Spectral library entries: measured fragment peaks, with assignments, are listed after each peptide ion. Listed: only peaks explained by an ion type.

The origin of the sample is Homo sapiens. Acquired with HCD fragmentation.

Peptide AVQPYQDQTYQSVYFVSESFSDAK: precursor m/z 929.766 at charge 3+
120.08 / 49 (F immonium); 129.10 / 20 (y1-H2O); 130.09 / 8 (y1-NH3); 136.08 / 99 (Y immonium); 143.12 / 49 (a2); 147.11 / 22 (y1);
171.11 / 45 (b2); 218.15 / 58 (y2); 228.14 / 9 (VQ internal); 233.13 / 9 (PY-CO internal); 261.13 / 9 (PY internal); 283.15 / 41 (YF-CO internal);
292.13 / 19 (YQ internal); 299.17 / 46 (b3); 311.14 / 23 (YF internal); 333.18 / 23 (y3); 389.18 / 41 (QPY internal); 420.21 / 40 (y4);
504.21 / 24 (PYQD internal); 567.28 / 41 (y5); 632.27 / 15 (PYQDQ internal); 654.31 / 56 (y6); 687.35 / 18 (b6); 765.34 / 8 (y7-H2O);
783.36 / 28 (y7); 870.39 / 100 (y8); 969.46 / 50 (y9); 1013.47 / 8 (b9-H2O); 1116.53 / 31 (y10); 1279.60 / 39 (y11)
Match confidence: almost certain

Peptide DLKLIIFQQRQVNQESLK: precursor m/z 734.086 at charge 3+
120.08 / 7 (F immonium); 129.10 / 93 (y1-H2O); 147.11 / 16 (y1); 201.12 / 25 (a2); 227.17 / 5 (LI internal); 242.19 / 5 (y2-H2O);
260.20 / 5 (y2); 347.23 / 12 (y3); 452.29 / 12 (b4-H2O); 470.30 / 28 (b4); 583.38 / 5 (b5); 658.05 / 27 (y16(3+));
679.36 / 5 (y11(2+)); 695.74 / 13 (y17(3+)); 718.37 / 13 (y6); 728.40 / 5 (parent-NH3(3+)); 752.89 / 23 (y12(2+)); 809.43 / 44 (y13(2+));
857.47 / 6 (y14-NH3(2+)); 862.99 / 5 (b14(2+)); 865.98 / 81 (y14(2+)); 922.52 / 100 (y15(2+)); 986.57 / 20 (y16(2+))
Match confidence: almost certain

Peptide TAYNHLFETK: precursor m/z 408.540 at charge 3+
120.08 / 10 (F immonium); 129.10 / 66 (y1-H2O); 130.09 / 45 (y1-NH3); 136.08 / 66 (Y immonium); 145.10 / 93 (a2); 147.11 / 100 (y1);
173.09 / 21 (b2); 223.16 / 8 (HL-CO internal); 230.15 / 13 (y2-H2O); 233.16 / 59 (LF-CO internal); 248.16 / 68 (y2); 251.15 / 14 (HL internal);
252.11 / 18 (NH internal); 261.16 / 18 (LF internal); 359.19 / 14 (y3-H2O); 365.19 / 13 (NHL internal); 377.20 / 9 (y3); 387.71 / 19 (y6(2+));
415.17 / 27 (YNH internal); 444.73 / 11 (y7(2+)); 486.21 / 10 (AYNH internal); 517.75 / 7 (y8-NH3(2+)); 524.27 / 31 (y4); 526.26 / 8 (y8(2+));
527.26 / 11 (HLFE internal); 528.26 / 9 (YNHL internal); 561.78 / 7 (y9(2+)); 637.36 / 24 (y5); 774.41 / 16 (y6); 888.46 / 10 (y7)
Match confidence: almost certain

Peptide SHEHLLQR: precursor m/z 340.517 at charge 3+
110.07 / 33 (H immonium); 158.09 / 6 (y1-NH3); 175.12 / 44 (y1); 197.10 / 6 (a2); 207.09 / 6 (b2-H2O); 225.10 / 42 (b2);
239.11 / 7 (HE-CO internal); 242.15 / 7 (LQ internal); 249.10 / 36 (HE-H2O internal); 267.11 / 27 (HE internal); 285.17 / 6 (y2-H2O); 286.15 / 20 (y2-NH3);
303.18 / 62 (y2); 336.13 / 8 (b3-H2O); 354.14 / 29 (b3); 386.16 / 29 (HEH-H2O internal); 399.23 / 5 (y3-NH3); 404.17 / 7 (HEH internal);
416.26 / 100 (y3); 463.21 / 12 (a4); 491.20 / 27 (b4); 529.35 / 40 (y4); 604.28 / 6 (b5); 666.41 / 9 (y5)
Match confidence: almost certain

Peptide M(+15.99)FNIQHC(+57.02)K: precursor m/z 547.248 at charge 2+
120.08 / 17 (F immonium); 129.10 / 61 (y1-H2O); 130.09 / 19 (y1-NH3); 133.04 / 10 (C(cam) immonium); 147.11 / 27 (y1); 231.11 / 18 (b2-CH4SO);
266.12 / 14 (QH internal); 267.12 / 100 (a2); 289.13 / 12 (y2-H2O); 295.11 / 43 (b2); 298.10 / 26 (HC(+57.02) internal); 307.14 / 83 (y2);
345.16 / 22 (b3-CH4SO); 379.21 / 10 (IQH internal); 409.15 / 36 (b3); 444.20 / 85 (y3); 493.25 / 15 (NIQH internal); 515.25 / 26 (parent-CH4SO(2+));
522.24 / 11 (b4); 554.25 / 25 (y4-H2O); 555.23 / 37 (y4-NH3); 572.26 / 34 (y4); 586.30 / 10 (b5-CH4SO); 685.34 / 45 (y5);
782.36 / 26 (y6-NH3); 799.39 / 79 (y6); 946.46 / 32 (y7)
Match confidence: almost certain